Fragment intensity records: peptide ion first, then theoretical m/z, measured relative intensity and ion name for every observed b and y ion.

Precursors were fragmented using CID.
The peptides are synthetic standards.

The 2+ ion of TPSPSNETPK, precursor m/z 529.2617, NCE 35
peak(430.2114, 100) y8^2+;
peak(772.3835, 76) y7;
peak(478.7378, 72) y9^2+;
peak(859.4156, 46) y8;
peak(199.1077, 35) b2;
peak(386.6954, 20) y7^2+;
peak(244.1656, 17) y2;
peak(675.3308, 15) y6;
peak(286.1397, 13) b3;
peak(345.2133, 11) y3;
peak(814.3577, 11) b8;
peak(470.2245, 9) b5;
peak(713.3101, 9) b7;
peak(588.2988, 7) y5;
peak(474.2558, 4) y4;
peak(911.4105, 4) b9;
peak(383.1925, 2) b4

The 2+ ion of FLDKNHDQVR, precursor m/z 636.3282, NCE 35
peak(618.3246, 100) b5;
peak(768.3748, 30) y6;
peak(506.2520, 25) y8^2+;
peak(448.7385, 24) y7^2+;
peak(402.2459, 23) y3;
peak(870.4105, 18) b7;
peak(654.3318, 17) y5;
peak(517.2729, 13) y4;
peak(562.7940, 11) y9^2+;
peak(1011.4966, 10) y8;
peak(504.2816, 7) b4;
peak(755.3835, 6) b6;
peak(376.1867, 4) b3;
peak(896.4697, 4) y7;
peak(1097.5375, 4) b9;
peak(261.1598, 3) b2;
peak(384.6910, 3) y6^2+;
peak(499.7382, 3) b8^2+;
peak(549.2723, 3) b9^2+;
peak(998.4690, 3) b8;
peak(327.6695, 1) y5^2+;
peak(1124.5807, 1) y9

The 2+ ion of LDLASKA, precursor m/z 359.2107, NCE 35
peak(489.3031, 100) y5;
peak(229.1183, 60) b2;
peak(376.2191, 36) y4;
peak(305.1819, 20) y3;
peak(342.2024, 20) b3;
peak(604.3301, 15) y6;
peak(314.6869, 11) b6^2+;
peak(413.2395, 7) b4;
peak(245.1552, 6) y5^2+;
peak(628.3665, 6) b6;
peak(218.1499, 2) y2;
peak(500.2715, 2) b5